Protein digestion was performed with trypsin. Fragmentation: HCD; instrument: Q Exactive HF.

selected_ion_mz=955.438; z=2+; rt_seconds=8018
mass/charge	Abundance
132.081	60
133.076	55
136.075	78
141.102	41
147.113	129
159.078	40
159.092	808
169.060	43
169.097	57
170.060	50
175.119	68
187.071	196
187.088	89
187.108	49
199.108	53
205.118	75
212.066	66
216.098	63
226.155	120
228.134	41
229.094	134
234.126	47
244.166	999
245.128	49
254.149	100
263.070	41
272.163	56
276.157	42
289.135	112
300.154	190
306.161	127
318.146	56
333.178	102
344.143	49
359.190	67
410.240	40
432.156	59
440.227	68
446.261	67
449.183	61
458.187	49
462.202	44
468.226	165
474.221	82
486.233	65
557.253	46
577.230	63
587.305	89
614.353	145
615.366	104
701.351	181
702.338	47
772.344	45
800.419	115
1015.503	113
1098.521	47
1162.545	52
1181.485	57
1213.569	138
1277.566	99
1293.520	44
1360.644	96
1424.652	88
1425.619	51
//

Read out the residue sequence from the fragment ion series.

A precursor at m/z 955.438 with charge 2+ means a neutral mass of 1908.861 Da.

y-ion ladder, read starting at the C-terminus, from H2O plus a proton (19.018):
y1 147.113: +128.095 = K
y2 244.166: +97.053 = P
y3 359.190: +115.024 = D
y4 474.221: +115.031 = D
y5 587.305: +113.084 = L/I
y6 701.351: +114.046 = N
y7 800.419: +99.068 = V
y9 1015.503: +215.084 = possibly N + T, or Q + S (order not shown)
y10 1162.545: +147.042 = M(+15.99)
y11 1277.566: +115.021 = D
y12 1424.652: +147.086 = F
MH+ minus the last y ion: 485.22 = a gap (residues unknown)

b ladder as read from the N-terminus, with a proton (1.007) as the base:
b ion 187.071: +186.064 = possibly W, or A + D, or E + G (order not shown)
b ion 300.154: +113.083 = L/I
b ion 486.233: +186.079 = W

Partial sequence: <186.064>LWFDM[+15.9949]<215.084>VNLDDPK. L is written for L/I.

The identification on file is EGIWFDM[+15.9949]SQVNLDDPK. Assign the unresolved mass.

The gap of 186.064 is EG, calculated 186.064.
The gap of 215.084 is SQ, calculated 215.091.
Whole peptide: calculated 1908.856 Da, measured 1908.861.

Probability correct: 99%
Identified fragments:
ion	m/z
y(2)	244.166
Imm-W	159.092
b(2)	187.071
b(3)	300.154
y(6)	701.351
b(4)-H2O	468.226
y(11)-CH4SO	1213.569
y(1)	147.113
y(2)-H2O	226.155
y(7)	800.419
y(9)	1015.503
y(11)	1277.566
y(12)-CH4SO	1360.644
y(5)	587.305
y(12)	1424.652
y(4)	474.221
y(3)	359.190
b(4)	486.233
SQ internal	216.098
WFD internal	449.183
a(3)	272.163
y(10)	1162.545
NLDD internal	458.187
LDD internal	344.143
M[+15.9949]SQV internal	462.202
b(2)-H2O	169.060
QV internal	228.134
DM[+15.9949] internal	263.070
a(2)	159.078